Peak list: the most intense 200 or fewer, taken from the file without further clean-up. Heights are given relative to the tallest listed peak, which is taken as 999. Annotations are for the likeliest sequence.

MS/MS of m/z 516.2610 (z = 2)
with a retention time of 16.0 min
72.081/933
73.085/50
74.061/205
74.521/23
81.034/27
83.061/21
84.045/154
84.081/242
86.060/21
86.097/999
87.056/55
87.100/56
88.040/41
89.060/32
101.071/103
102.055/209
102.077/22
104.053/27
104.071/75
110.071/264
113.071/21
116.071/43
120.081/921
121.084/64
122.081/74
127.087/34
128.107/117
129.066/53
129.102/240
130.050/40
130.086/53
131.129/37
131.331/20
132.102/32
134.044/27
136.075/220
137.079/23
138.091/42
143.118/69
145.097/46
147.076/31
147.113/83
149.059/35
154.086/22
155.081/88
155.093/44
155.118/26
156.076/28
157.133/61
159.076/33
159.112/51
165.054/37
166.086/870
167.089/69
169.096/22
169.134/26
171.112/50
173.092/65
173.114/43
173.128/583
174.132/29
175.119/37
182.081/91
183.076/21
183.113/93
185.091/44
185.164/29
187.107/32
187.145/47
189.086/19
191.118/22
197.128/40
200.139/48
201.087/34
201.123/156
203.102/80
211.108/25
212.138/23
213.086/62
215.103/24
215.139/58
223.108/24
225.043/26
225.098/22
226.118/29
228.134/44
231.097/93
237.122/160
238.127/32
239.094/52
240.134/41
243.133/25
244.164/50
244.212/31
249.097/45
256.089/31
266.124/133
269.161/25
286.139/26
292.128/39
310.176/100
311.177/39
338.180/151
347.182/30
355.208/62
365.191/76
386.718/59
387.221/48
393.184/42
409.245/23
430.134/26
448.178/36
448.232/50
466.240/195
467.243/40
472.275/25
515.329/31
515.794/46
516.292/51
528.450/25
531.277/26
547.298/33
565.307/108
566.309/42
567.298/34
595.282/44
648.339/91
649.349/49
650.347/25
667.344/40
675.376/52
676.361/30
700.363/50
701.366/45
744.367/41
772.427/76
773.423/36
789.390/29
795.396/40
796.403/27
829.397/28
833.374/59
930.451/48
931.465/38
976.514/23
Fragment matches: 72.081 imm V, 73.085 imm V M+1, 74.061 a1, 84.045 imm E-H2O, 101.071 imm Q, 102.055 imm E, 110.071 imm H, 120.081 imm F, 121.084 imm F M+1, 166.086 y1, 167.089 y1 M+1, 173.092 internal EA-CO, 173.128 a2, 174.132 a2 M+1, 183.076 internal EA-H2O, 183.113 b2-H2O, 200.139 internal QV-CO, 201.087 internal EA, 201.123 b2, 203.102 internal TE-CO, 213.086 internal TE-H2O, 228.134 internal QV, 231.097 internal TE, 237.122 y2, 238.127 internal HQ-CO, 266.124 internal HQ, 338.180 b3, 365.191 internal VHQ, 448.232 b4-H2O, 466.240 b4, 467.243 b4 M+1, 547.298 b5-H2O, 565.307 b5, 566.309 b5 M+1, 648.339 b6-H2O, 795.396 b7, 796.403 b7 M+1, 930.451 y8
Matches:
- TVHQVTEAF: 0.99
Modified residues: none
Source protein: Succinate--CoA ligase [ADP-forming] subunit beta, mitochondrial (SUCLA2, Q9P2R7)
Location: 353-361
Measured neutral mass: 1030.507 Da
Order not shown by the fragments: T6-E7

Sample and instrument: Sample source (organism): Homo sapiens. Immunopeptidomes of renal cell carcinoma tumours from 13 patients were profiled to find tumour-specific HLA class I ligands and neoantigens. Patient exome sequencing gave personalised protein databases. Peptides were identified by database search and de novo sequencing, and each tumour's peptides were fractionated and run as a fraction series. Tissue pulverised and lysed; HLA class I complexes immunopurified with W6/32 antibody on Protein G; peptides eluted in 10% acetic acid; offline RP-HPLC into 11 pooled fractions; nano LC-MS/MS on Q Exactive, label-free. The sample: material: kidney tumour tissue; clinical group: renal cell carcinoma; extract: HLA class I immunopeptides (W6/32 immunoprecipitation); fraction: 1. Prep note: protease digestion skipped. The experiment used Q Exactive HF as its mass spectrometer.